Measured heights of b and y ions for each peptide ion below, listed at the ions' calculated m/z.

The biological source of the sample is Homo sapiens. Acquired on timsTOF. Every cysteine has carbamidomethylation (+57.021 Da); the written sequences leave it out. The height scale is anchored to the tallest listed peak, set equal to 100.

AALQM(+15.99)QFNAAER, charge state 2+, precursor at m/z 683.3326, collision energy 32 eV
446.236 [14%] (y_4);
531.260 [47%] (b_5);
560.279 [91%] (y_5);
659.318 [100%] (b_6);
707.347 [53%] (y_6);
835.406 [43%] (y_7);
982.441 [34%] (y_8);
1110.500 [94%] (y_9)

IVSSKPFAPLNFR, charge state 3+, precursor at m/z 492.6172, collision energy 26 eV
323.687 [90%] (y_5(2+));
481.266 [82%] (y_8(2+));
545.314 [74%] (y_9(2+));
549.314 [45%] (y_4);
632.346 [43%] (y_11(2+));
646.367 [56%] (y_5);
681.880 [71%] (y_12(2+));
717.404 [18%] (y_6);
830.477 [41%] (b_8);
864.473 [37%] (y_7);
961.525 [100%] (y_8)

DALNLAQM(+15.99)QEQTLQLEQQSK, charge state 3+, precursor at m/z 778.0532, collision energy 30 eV
414.198 [57%] (b_4);
430.727 [65%] (y_7(2+));
490.262 [86%] (y_4);
527.282 [60%] (b_5);
598.320 [75%] (b_6);
619.305 [37%] (y_5);
726.378 [42%] (b_7);
730.373 [75%] (y_12(2+));
732.389 [75%] (y_6);
803.891 [83%] (y_13(2+));
860.447 [100%] (y_7);
867.920 [81%] (y_14(2+));
903.439 [49%] (y_15(2+));
973.531 [45%] (y_8);
1017.002 [46%] (y_17(2+));
1073.544 [61%] (y_18(2+));
1074.579 [49%] (y_9);
1130.515 [59%] (b_10);
1331.680 [18%] (y_11);
1359.621 [17%] (b_12);
1600.764 [8%] (b_14)

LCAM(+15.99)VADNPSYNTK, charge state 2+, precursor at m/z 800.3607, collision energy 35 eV
248.160 [66%] (y_2);
345.159 [97%] (b_3);
362.203 [90%] (y_3);
492.194 [52%] (b_4);
525.267 [83%] (y_4);
591.263 [93%] (b_5);
662.300 [62%] (b_6);
709.352 [51%] (y_6);
823.394 [72%] (y_7);
891.370 [56%] (b_8);
938.421 [100%] (y_8);
1009.458 [36%] (y_9);
1075.455 [50%] (b_10);
1108.527 [75%] (y_10);
1326.599 [81%] (y_12)

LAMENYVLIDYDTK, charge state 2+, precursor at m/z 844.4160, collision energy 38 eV
316.169 [30%] (b_3);
445.212 [74%] (b_4);
526.251 [48%] (y_4);
559.254 [58%] (b_5);
641.278 [100%] (y_5);
754.362 [40%] (y_6);
821.386 [33%] (b_7);
867.446 [51%] (y_7);
934.470 [27%] (b_8);
966.514 [15%] (y_8);
1047.554 [31%] (b_9);
1129.578 [34%] (y_9);
1162.581 [44%] (b_10);
1243.620 [30%] (y_10);
1372.663 [34%] (y_11)

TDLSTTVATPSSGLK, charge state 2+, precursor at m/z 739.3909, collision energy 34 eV
217.082 [64%] (b_2);
317.218 [68%] (y_3);
417.198 [45%] (b_4);
491.282 [30%] (y_5);
588.335 [62%] (y_6);
619.293 [100%] (b_6);
689.383 [85%] (y_7);
718.362 [76%] (b_7);
760.420 [93%] (y_8);
789.399 [53%] (b_8);
859.488 [79%] (y_9);
890.447 [74%] (b_9);
960.536 [52%] (y_10);
1061.584 [23%] (y_11);
1148.616 [31%] (y_12);
1161.563 [36%] (b_12);
1261.700 [59%] (y_13)

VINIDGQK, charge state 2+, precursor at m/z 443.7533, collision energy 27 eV
327.203 [27%] (b_3);
332.193 [44%] (y_3);
447.220 [65%] (y_4);
560.304 [80%] (y_5);
674.347 [100%] (y_6);
787.431 [39%] (y_7)

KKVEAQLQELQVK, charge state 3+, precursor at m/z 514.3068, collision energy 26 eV
342.706 [20%] (b_6(2+));
356.266 [11%] (b_3);
374.240 [29%] (y_3);
399.248 [50%] (b_7(2+));
429.258 [23%] (y_7(2+));
463.277 [25%] (b_8(2+));
485.308 [16%] (b_4);
487.324 [17%] (y_4);
527.798 [27%] (b_9(2+));
556.345 [21%] (b_5);
584.340 [31%] (b_10(2+));
616.366 [26%] (y_5);
648.370 [32%] (b_11(2+));
684.404 [68%] (b_6);
697.904 [29%] (b_12(2+));
706.909 [31%] (y_12(2+));
744.425 [100%] (y_6);
797.488 [15%] (b_7);
857.509 [38%] (y_7);
925.547 [17%] (b_8)

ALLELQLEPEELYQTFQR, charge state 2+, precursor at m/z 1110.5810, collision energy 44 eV
303.178 [66%] (y_2);
427.255 [82%] (b_4);
450.246 [78%] (y_3);
540.339 [72%] (b_5);
551.294 [61%] (y_4);
668.398 [82%] (b_6);
679.352 [85%] (y_5);
781.482 [100%] (b_7);
842.416 [38%] (y_6);
910.524 [97%] (b_8);
955.500 [44%] (y_7);
1084.542 [51%] (y_8);
1213.585 [63%] (y_9);
1310.638 [70%] (y_10);
1439.680 [71%] (y_11)